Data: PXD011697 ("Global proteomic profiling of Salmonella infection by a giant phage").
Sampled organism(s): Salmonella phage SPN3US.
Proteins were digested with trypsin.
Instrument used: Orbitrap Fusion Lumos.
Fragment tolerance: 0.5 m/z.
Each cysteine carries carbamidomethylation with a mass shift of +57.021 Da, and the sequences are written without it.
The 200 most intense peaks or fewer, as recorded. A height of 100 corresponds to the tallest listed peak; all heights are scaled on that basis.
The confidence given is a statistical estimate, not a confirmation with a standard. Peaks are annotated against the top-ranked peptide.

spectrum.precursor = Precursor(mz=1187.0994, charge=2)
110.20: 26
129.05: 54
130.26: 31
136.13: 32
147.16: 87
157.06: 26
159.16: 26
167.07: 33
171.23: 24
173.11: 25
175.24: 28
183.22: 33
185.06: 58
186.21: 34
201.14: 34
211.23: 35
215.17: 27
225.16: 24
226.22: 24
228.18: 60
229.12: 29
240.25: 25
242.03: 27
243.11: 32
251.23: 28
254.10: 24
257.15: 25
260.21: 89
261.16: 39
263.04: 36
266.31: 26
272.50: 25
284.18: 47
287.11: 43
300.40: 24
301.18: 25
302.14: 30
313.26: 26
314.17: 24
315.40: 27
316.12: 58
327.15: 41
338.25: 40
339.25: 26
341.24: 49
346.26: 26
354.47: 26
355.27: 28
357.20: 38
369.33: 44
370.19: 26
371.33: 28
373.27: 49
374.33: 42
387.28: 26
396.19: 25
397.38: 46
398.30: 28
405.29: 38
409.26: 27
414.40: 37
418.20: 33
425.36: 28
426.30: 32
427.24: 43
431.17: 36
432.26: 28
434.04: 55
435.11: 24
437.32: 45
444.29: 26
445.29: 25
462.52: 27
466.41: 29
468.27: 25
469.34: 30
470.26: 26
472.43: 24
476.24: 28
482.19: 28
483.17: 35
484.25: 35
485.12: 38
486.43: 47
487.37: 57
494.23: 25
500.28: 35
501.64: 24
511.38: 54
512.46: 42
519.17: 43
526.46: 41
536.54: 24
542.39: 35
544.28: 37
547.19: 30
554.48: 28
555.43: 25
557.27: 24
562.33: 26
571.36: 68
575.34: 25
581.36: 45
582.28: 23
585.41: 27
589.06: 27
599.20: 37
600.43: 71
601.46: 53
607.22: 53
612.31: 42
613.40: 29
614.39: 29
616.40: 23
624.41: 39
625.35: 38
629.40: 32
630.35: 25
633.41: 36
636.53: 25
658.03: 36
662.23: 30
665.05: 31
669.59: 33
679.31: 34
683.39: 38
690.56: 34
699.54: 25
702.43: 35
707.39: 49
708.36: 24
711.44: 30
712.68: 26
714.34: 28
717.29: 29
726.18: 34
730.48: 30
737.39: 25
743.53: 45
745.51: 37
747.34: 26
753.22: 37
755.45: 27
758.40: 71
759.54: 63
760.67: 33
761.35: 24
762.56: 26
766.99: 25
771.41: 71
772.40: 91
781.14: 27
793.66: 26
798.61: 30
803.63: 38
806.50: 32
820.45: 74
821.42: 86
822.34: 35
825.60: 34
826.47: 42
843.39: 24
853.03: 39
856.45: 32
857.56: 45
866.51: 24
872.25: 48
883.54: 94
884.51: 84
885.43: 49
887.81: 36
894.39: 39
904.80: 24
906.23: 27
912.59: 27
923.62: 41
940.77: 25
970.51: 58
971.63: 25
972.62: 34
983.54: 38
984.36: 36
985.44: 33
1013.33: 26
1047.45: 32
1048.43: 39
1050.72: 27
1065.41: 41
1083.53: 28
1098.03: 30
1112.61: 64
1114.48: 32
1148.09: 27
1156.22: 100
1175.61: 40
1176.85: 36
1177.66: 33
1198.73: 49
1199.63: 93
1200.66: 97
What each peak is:
| m/z | ion |
|---|---|
| 883.54 | y8 |
| 260.21 | y2 |
| 147.16 | y1 |
| 771.41 | b7 |
| 600.43 | y5 |
| 970.51 | y9 or y17++ |
| 487.37 | y4 |
| 373.27 | y3 |
| 1198.73 | y11 |
| 287.11 | b3 |
| 1175.61 | b10 |
| 136.13 | imm. Y |
| 1047.45 | b9 |
| 547.19 | b5 |
| 469.34 | y4-H2O |
| 355.27 | y3-H2O |
| 110.20 | imm. H |
| 699.54 | y6 |
| 866.51 | y8-NH3 or b8-H2O |
Rank 1: GNDM[Oxidation]ISHLYQPMSPSVLNLIK
Confidence: confident
Share of listed intensity explained: 13%
Cleavages seen: 12 of 20
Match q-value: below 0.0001
Residues the ladder does not order: G1-D3, M4-I5, S6-H7, L8-Y9, P11-S13, P14-S15